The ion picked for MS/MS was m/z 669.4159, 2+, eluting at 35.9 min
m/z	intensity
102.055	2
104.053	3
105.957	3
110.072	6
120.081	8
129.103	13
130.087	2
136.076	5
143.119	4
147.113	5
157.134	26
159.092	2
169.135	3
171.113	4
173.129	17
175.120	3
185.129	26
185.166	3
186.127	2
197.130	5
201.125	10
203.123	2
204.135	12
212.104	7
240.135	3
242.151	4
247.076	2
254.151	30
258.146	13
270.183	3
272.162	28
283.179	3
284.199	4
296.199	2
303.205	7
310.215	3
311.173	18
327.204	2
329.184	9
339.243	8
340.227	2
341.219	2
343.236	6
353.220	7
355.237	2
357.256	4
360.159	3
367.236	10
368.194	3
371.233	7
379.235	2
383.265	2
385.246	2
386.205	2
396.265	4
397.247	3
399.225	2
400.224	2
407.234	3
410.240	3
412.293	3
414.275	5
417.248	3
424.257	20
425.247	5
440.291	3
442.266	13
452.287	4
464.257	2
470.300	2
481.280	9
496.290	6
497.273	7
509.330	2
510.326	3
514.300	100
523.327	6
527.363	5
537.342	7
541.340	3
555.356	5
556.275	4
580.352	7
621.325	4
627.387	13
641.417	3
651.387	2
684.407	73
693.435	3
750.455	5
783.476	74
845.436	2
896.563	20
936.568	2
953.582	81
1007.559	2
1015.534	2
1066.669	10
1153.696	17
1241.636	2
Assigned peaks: [(147.113, "y1 +K"), (204.135, "y2 +G"), (303.205, "y3 +V"), (417.248, "y4 +N"), (514.300, "y5 +P"), (627.387, "y6 +L"), (684.407, "y7 +G"), (783.476, "y8 +V"), (896.563, "y9 +I"), (953.582, "y10 +G"), (1066.669, "y11 +I"), (1153.696, "y12 +S"), (185.129, "b2 +AL"), (272.162, "b3 +S"), (385.246, "b4 +I"), (442.266, "b5 +G"), (555.356, "b6 +I"), (129.103, "y1-18"), (130.087, "y1-17"), (186.127, "y2-18"), (400.224, "y4-17"), (497.273, "y5-17"), (254.151, "b3-18"), (367.236, "b4-18"), (424.257, "b5-18"), (537.342, "b6-18"), (693.435, "b8-18"), (157.134, "a2"), (414.275, "a5"), (143.119, "IG-28 internal"), (171.113, "IG internal"), (173.129, "LS-28 internal"), (201.125, "LS internal"), (212.104, "PN internal"), (240.135, "SIG-18 internal"), (258.146, "SIG internal"), (270.183, "GIV internal"), (284.199, "IGI internal"), (311.173, "PNV internal"), (327.204, "GIVG internal"), (368.194, "PNVG internal"), (371.233, "LSIG internal"), (383.265, "IGIV internal")]
Sequences that fit: {"ALSIGIVGLPNVGK": "confident"}
Mods: none
Chemical formula: C61H108N16O17
Share of listed intensity explained: 77%
Bonds covered: 12 of 13
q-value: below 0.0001
Source protein: Ribosome-binding ATPase YchF (ychF, Q72C55)
Observed mass: 1336.817 Da
Stretches of unproven order: A1-L2

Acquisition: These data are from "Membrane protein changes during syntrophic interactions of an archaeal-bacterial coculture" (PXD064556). Species in the dataset: Nitratidesulfovibrio vulgaris str. Hildenborough and Methanococcus maripaludis S2. Sample details: material: whole cells; medium: CCMA medium, anaerobic, 37 °C; time: stationary phase. Proteolytic enzyme: trypsin. How were the spectra acquired? On Orbitrap Exploris 480, using HCD.